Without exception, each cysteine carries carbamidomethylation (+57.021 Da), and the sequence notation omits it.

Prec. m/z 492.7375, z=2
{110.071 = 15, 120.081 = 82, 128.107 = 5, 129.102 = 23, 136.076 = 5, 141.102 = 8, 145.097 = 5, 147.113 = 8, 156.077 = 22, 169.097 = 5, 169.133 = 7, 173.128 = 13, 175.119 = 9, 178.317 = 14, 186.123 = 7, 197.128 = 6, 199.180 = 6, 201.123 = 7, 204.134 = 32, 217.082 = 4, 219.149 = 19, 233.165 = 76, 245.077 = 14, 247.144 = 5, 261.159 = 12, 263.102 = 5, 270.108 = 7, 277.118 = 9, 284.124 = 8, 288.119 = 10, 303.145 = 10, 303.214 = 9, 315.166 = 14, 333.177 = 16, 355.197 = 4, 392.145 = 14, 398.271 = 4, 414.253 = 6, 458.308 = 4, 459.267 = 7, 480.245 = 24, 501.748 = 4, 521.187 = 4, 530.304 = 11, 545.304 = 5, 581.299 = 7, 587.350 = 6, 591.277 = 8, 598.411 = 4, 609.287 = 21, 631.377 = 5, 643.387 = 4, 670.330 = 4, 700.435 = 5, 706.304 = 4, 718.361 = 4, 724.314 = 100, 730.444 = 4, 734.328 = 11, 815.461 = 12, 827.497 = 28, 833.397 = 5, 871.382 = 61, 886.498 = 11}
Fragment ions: 120.081 = Imm-F, 129.102 = y1-H2O, 147.113 = y1, 186.123 = y2-H2O, 204.134 = y2, 217.082 = DE-CO internal, 233.165 = a2, 245.077 = DE internal, 261.159 = b2, 263.102 = FD internal, 277.118 = EF internal, 315.166 = y3-H2O, 333.177 = y3, 392.145 = FDE internal, 480.245 = y4, 521.187 = DEFE internal, 591.277 = y5-H2O, 609.287 = y5, 706.304 = y6-H2O, 724.314 = y6, 871.382 = y7
Ranking:
1. LFDEFEGK (prob. 99%)
Modified residues: none
Chemical formula: C46H65N9O15
Calculated mass: 983.4600 Da
Mass error: +0.4 ppm
Share of listed intensity explained: 61%
Bonds covered: 7 of 7
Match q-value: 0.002

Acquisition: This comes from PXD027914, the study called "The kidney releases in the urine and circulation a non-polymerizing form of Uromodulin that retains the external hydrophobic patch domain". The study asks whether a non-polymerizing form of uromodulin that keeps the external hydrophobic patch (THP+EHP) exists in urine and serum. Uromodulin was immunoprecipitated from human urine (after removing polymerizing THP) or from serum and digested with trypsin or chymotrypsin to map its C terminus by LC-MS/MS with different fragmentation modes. Recorded for this sample: organism: Homo sapiens; method: Orbitrap Fusion Lumos, trypsin digest, EThcD. Digestion enzyme: trypsin. Fragmentation by HCD.